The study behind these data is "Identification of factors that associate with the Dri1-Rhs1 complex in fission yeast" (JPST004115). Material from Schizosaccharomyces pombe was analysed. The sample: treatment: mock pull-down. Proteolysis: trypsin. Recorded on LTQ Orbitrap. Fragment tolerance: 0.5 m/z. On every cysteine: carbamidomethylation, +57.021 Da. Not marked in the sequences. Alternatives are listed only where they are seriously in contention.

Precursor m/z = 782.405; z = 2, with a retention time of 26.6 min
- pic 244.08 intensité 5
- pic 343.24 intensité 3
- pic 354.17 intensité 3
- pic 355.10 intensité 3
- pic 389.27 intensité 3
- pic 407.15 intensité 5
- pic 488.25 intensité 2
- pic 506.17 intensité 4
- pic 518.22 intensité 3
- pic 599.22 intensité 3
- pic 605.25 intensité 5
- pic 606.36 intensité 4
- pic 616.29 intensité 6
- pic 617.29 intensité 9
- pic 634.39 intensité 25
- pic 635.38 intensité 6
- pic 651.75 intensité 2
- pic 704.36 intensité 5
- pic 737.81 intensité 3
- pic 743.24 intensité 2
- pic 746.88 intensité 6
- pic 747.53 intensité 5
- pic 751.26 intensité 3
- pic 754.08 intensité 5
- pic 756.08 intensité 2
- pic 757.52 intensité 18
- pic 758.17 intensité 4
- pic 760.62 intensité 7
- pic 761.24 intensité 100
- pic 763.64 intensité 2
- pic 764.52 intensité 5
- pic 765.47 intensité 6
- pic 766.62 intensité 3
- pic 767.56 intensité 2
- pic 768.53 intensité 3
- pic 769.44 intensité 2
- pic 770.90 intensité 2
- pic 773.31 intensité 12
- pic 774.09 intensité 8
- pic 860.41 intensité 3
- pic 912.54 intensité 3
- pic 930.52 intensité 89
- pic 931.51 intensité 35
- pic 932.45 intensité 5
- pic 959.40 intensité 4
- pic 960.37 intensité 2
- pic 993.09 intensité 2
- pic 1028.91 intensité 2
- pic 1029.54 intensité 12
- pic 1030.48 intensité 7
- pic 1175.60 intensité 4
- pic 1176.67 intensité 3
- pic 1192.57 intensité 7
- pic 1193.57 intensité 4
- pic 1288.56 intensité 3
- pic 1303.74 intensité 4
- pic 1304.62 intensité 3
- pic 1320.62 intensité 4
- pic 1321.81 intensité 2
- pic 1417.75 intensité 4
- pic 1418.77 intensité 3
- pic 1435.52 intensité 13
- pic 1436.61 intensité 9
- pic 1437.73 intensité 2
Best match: KDQYVPEVSELEK (almost certain, 99%)
Molecular formula: C69H110N16O25
Bonds covered: 9 of 12
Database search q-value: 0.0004
Taxon: Schizosaccharomyces pombe
Observed mass: 1562.795 Da
Order not shown by the fragments: P6-E7, S9-E10, E12-K13
What each peak is:
- pic 244.08 intensité 5 b2
- pic 343.24 intensité 3 n/a
- pic 354.17 intensité 3 b3-H2O
- pic 355.10 intensité 3 n/a
- pic 389.27 intensité 3 y3
- pic 407.15 intensité 5 n/a
- pic 488.25 intensité 2 n/a
- pic 506.17 intensité 4 n/a
- pic 518.22 intensité 3 n/a
- pic 599.22 intensité 3 n/a
- pic 605.25 intensité 5 y5
- pic 606.36 intensité 4 n/a
- pic 616.29 intensité 6 b5-H2O
- pic 617.29 intensité 9 b5-NH3
- pic 634.39 intensité 25 b5
- pic 635.38 intensité 6 b5 iso1
- pic 651.75 intensité 2 n/a
- pic 704.36 intensité 5 y6
- pic 737.81 intensité 3 n/a
- pic 743.24 intensité 2 n/a
- pic 746.88 intensité 6 n/a
- pic 747.53 intensité 5 n/a
- pic 751.26 intensité 3 n/a
- pic 754.08 intensité 5 n/a
- pic 756.08 intensité 2 n/a
- pic 757.52 intensité 18 n/a
- pic 758.17 intensité 4 n/a
- pic 760.62 intensité 7 n/a
- pic 761.24 intensité 100 n/a
- pic 763.64 intensité 2 n/a
- pic 764.52 intensité 5 n/a
- pic 765.47 intensité 6 n/a
- pic 766.62 intensité 3 n/a
- pic 767.56 intensité 2 n/a
- pic 768.53 intensité 3 n/a
- pic 769.44 intensité 2 n/a
- pic 770.90 intensité 2 n/a
- pic 773.31 intensité 12 precursor-H2O^2+
- pic 774.09 intensité 8 n/a
- pic 860.41 intensité 3 b7
- pic 912.54 intensité 3 y8-H2O
- pic 930.52 intensité 89 y8
- pic 931.51 intensité 35 y8 iso1
- pic 932.45 intensité 5 n/a
- pic 959.40 intensité 4 b8
- pic 960.37 intensité 2 b8 iso1
- pic 993.09 intensité 2 n/a
- pic 1028.91 intensité 2 n/a
- pic 1029.54 intensité 12 y9
- pic 1030.48 intensité 7 y9 iso1
- pic 1175.60 intensité 4 n/a
- pic 1176.67 intensité 3 n/a
- pic 1192.57 intensité 7 y10
- pic 1193.57 intensité 4 y10 iso1
- pic 1288.56 intensité 3 b11
- pic 1303.74 intensité 4 n/a
- pic 1304.62 intensité 3 n/a
- pic 1320.62 intensité 4 y11
- pic 1321.81 intensité 2 y11 iso1
- pic 1417.75 intensité 4 n/a
- pic 1418.77 intensité 3 n/a
- pic 1435.52 intensité 13 y12
- pic 1436.61 intensité 9 y12 iso1
- pic 1437.73 intensité 2 n/a